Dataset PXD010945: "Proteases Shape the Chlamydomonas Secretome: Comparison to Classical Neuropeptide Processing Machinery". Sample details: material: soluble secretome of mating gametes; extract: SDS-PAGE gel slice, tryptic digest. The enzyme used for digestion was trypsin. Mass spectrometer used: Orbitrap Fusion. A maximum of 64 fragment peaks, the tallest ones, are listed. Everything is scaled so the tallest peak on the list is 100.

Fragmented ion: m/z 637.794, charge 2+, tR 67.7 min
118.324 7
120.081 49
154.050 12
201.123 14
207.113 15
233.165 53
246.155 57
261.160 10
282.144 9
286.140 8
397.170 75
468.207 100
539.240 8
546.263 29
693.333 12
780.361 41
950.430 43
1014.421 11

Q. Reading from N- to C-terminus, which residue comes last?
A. R (arginine).

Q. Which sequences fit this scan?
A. IFSM[+15.9949]SFGQDAR
Confidence: very high
Runners-up: none

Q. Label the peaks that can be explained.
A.
mz,ion
246.155,y2
546.263,y5
693.333,y6
780.361,y7
1014.421,y9
261.160,b2
950.430,y9-CH4SO
233.165,a2
120.081,imm F

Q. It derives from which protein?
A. Subtilase-like serine protease (VLE, A9ZNH0), residues 355 to 365.

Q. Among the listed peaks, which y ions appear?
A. y2, y5, y6, y7 and y9.